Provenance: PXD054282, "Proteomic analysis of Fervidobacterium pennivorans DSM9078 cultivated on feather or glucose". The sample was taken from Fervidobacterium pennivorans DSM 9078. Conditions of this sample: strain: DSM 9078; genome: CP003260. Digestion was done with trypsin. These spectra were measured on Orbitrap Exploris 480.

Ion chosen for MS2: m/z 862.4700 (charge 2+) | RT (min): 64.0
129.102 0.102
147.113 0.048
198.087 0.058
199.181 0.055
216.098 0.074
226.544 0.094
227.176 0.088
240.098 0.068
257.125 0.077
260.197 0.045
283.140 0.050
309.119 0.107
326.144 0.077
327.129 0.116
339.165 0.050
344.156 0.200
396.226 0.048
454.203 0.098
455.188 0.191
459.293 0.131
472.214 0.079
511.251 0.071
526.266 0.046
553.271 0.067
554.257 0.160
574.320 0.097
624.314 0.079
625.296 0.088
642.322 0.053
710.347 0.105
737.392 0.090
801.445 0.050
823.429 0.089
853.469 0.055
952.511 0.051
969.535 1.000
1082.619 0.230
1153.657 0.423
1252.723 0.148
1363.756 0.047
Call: QSQQVALPANIDAQLK (99%)
Elemental formula: C74H126N22O25
Theoretical neutral mass: 1722.9264 Da
Precursor error: -0.6 ppm
Share of listed intensity explained: 85%
Cleavages seen: 11 of 15
Ions assigned: 969.535 [y9], 1153.657 [y11], 1082.619 [y10], 344.156 [b3], 455.188 [b4-NH3], 554.257 [b5-NH3], 1252.723 [y12], 459.293 [y4], 327.129 [b3-NH3], 129.102 [y1-H2O], 454.203 [b4-H2O], 574.320 [y5], 737.392 [b7-H2O], 625.296 [b6-NH3], 472.214 [b4], 624.314 [b6-H2O], 257.125 [internal QQ], 326.144 [b3-H2O], 216.098 [b2], 511.251 [internal PANID], 553.271 [b5-H2O], 198.087 [b2-H2O], 853.469 [precursor-H2O²⁺], 642.322 [b6], 952.511 [y9-NH3], 801.445 [y7], 283.140 [internal PAN], 396.226 [internal LPAN], 147.113 [y1], 1363.756 [y13-NH3], 260.197 [y2]